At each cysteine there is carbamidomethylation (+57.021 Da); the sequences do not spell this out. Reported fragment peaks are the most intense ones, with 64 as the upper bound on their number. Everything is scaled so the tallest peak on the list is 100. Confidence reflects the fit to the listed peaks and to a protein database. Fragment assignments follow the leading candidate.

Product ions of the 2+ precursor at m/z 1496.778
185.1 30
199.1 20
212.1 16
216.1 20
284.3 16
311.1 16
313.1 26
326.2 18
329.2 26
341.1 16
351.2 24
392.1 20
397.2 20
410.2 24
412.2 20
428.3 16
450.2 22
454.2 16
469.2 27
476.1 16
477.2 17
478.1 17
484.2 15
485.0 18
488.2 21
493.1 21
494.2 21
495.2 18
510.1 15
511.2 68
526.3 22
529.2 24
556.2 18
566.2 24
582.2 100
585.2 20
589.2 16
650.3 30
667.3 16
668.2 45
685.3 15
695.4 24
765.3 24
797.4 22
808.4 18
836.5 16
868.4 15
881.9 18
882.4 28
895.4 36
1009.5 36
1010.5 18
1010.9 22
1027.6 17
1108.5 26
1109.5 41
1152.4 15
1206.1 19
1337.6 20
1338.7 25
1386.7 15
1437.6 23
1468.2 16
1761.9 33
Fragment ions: 216.1 -> a3, 428.3 -> b5-H2O, 477.2 -> y4-H2O, 495.2 -> y4, 529.2 -> b6-H2O, 582.2 -> y5, 695.4 -> y6, 808.4 -> y7, 881.9 -> y16++, 895.4 -> y8, 1009.5 -> y9, 1010.5 -> y9 isotope, 1108.5 -> y10, 1337.6 -> y12, 1761.9 -> y16
Assignment: VGSTTTPNTTGLTPEVVTQVNSLLSQGYK 90%
Calculated mass: 2991.5401 Da; Intensity explained: 28%; Bond coverage: 9 of 28; From protein: Carboxysome assembly protein CcmM (Tery_3849, Q10XY3); Location: 336-364; Protein's organism: Trichodesmium erythraeum; Order not fixed by the main ion series: V1-T13, P14-V17, T18-Q19, Q26-K29

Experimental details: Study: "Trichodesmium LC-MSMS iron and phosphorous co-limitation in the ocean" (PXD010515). Organism of origin: Trichodesmium erythraeum IMS101. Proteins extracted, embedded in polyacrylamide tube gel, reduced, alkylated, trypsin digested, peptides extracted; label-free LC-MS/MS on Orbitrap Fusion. Sample details: strain: IMS101. The sample was digested using trypsin. Measurements were performed with Orbitrap Fusion as the instrument. Fragment m/z values are accurate only to about 0.5.